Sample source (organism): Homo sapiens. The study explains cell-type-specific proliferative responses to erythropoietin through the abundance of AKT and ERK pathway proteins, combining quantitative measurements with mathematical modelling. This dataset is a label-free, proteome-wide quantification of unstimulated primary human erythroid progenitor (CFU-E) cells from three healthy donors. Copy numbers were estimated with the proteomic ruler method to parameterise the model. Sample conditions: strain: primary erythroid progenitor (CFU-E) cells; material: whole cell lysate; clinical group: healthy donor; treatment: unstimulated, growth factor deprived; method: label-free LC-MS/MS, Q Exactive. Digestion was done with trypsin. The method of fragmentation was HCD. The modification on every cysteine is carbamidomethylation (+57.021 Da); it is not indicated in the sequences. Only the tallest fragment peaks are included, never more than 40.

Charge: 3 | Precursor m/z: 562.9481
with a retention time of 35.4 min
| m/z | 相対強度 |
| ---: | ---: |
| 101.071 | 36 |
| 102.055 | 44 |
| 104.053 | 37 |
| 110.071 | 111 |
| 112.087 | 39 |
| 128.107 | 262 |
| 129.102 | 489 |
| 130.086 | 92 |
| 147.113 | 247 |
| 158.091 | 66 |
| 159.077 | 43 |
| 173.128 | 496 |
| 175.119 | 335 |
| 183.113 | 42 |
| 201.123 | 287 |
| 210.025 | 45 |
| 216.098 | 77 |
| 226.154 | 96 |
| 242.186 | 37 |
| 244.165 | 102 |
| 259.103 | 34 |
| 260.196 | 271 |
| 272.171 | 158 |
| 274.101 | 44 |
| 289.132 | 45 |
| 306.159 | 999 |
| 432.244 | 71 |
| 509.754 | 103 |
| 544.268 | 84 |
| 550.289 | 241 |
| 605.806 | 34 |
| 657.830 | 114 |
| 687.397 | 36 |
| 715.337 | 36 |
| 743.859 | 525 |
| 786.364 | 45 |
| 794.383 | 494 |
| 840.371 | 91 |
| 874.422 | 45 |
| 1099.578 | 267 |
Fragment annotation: 147.113 y1 | 260.196 y2 | 432.244 y4 | 874.422 y8 | 1099.578 y10 | 550.289 y10^2 | 657.830 y12^2 | 743.859 y14^2 | 794.383 y15^2 | 201.123 b2 | 129.102 y1-H2O | 130.086 y1-NH3 | 242.186 y2-H2O | 605.806 y11-NH3^2 | 183.113 b2-H2O | 173.128 a2 | 159.077 internal TG | 216.098 internal SQ | 226.154 internal PK | 274.101 internal TGD | 101.071 Q immonium | 102.055 E immonium
Putative peptide: VTGDSQPKEQGQGDLK 99%
Modifications: none; Molecular formula: C69H115N21O28; Intensity explained: 61%; Backbone bonds with an ion: 8 of 15; Taxon: Homo sapiens